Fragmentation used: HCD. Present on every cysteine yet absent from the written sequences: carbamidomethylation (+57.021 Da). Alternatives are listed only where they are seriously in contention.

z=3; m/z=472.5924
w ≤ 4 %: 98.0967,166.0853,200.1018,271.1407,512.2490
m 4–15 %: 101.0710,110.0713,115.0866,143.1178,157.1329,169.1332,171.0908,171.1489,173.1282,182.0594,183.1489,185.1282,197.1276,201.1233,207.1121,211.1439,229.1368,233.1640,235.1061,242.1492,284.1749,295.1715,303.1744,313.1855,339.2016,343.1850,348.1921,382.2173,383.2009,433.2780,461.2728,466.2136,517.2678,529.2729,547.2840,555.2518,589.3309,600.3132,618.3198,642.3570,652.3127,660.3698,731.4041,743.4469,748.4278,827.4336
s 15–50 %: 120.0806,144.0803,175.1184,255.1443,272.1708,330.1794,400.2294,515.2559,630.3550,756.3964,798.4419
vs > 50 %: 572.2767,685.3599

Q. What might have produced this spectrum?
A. {"LSFIQAALGDQPR": "high"}

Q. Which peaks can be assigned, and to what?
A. y(1) 175.12, y(2) 272.17, y(3) 400.23, y(4) 515.26, y(5) 572.28, y(6) 685.36, y(6)^2 343.19, y(7) 756.40, y(8) 827.43, b(2) 201.12, b(3) 348.19, b(4) 461.27, b(5) 589.33, b(6) 660.37, b(7) 731.40, y(2)-NH3 255.14, y(3)-H2O 382.22, y(3)-NH3 383.20, y(5)-NH3 555.25, b(3)-H2O 330.18, b(6)-H2O 642.36, a(2) 173.13, a(4) 433.28, int AL-CO 157.13, int AL 185.13, int QA 200.10, int SF-CO 207.11, int SF 235.11, int IQ 242.15, int QAA 271.14, int IQA 313.19, immonium Q 101.07, immonium F 120.08

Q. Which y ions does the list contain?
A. y1, y2, y3, y4, y5, y6, y7 and y8.

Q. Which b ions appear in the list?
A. b2, b3, b4, b5, b6 and b7.

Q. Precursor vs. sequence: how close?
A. By calculation the m/z is 472.5929, which means an error of -1.1 ppm.